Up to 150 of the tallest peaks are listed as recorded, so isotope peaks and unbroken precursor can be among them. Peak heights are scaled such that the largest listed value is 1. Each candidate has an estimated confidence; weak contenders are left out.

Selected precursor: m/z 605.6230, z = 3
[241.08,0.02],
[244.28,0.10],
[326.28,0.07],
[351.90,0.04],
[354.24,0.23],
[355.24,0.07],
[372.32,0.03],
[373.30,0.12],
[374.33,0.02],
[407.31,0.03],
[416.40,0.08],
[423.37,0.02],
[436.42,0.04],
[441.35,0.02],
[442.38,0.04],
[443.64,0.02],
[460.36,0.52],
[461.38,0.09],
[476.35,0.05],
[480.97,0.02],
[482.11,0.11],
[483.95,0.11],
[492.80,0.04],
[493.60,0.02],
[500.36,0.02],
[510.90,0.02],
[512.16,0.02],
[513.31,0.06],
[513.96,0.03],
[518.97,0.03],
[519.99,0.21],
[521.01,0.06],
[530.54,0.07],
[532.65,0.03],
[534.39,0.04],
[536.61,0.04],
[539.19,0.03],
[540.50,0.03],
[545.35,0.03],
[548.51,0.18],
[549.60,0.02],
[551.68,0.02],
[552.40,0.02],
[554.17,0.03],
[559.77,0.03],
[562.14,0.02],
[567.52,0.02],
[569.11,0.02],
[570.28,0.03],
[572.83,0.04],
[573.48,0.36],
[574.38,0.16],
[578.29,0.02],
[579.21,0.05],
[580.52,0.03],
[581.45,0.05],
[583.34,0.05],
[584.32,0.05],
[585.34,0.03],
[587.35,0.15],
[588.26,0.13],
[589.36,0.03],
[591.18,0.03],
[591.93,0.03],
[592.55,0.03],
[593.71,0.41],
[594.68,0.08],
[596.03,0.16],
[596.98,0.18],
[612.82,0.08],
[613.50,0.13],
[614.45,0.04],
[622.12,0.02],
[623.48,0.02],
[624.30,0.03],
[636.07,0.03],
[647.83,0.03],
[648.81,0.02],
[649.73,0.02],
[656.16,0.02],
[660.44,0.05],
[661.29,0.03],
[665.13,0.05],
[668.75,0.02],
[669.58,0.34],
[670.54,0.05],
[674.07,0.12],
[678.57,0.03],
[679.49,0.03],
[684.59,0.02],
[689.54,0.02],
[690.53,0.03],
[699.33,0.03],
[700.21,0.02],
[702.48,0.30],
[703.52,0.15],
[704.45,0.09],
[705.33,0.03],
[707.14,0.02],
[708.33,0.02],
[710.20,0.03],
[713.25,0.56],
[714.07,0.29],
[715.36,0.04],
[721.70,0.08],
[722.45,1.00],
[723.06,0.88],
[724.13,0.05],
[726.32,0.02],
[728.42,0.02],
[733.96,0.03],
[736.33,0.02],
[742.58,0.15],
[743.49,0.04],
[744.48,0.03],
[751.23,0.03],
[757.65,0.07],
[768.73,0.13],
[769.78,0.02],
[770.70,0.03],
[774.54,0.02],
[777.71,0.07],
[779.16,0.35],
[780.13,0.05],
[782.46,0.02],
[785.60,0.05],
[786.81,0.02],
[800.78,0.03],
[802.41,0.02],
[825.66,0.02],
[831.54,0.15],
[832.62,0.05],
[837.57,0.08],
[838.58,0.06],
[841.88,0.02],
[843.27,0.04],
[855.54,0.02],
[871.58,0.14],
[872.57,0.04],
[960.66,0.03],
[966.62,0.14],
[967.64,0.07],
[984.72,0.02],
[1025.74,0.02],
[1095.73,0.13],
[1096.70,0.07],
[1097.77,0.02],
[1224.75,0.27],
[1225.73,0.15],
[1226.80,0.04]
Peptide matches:
1. EELPKEEEEELSEPK, high, 99%
Formula: C77H123N17O33
Error: +0.1 ppm
Intensity explained: 30%
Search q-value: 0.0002
Peak labels: y2 at 244.28, b3-H2O at 354.24, b3-H2O 13C at 355.24, b3 at 372.32, y3 at 373.30, y3 13C at 374.33, y4 at 460.36, y4 13C at 461.38, y12+++ at 482.11, b8-H2O++ at 483.95, y13+++ at 519.99, b9-H2O++ at 548.51, y5 at 573.48, y5 13C at 574.38, b11-H2O++ at 669.58, y11++ at 674.07, y6 at 702.48, y6 13C at 703.52, y13++ at 779.16, y7 at 831.54, y7 13C at 832.62, b7 at 855.54

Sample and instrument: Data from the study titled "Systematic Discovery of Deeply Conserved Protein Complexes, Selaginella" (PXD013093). Derived from Selaginella moellendorffii. Sample details: run type: fraction series; material: green tissue; extract: native protein extract, size exclusion chromatography; fraction: SEC fraction 05. Protease for the digest: trypsin. Recorded on Orbitrap Fusion Lumos. Fragment masses are of low resolution, good to about 0.5 m/z.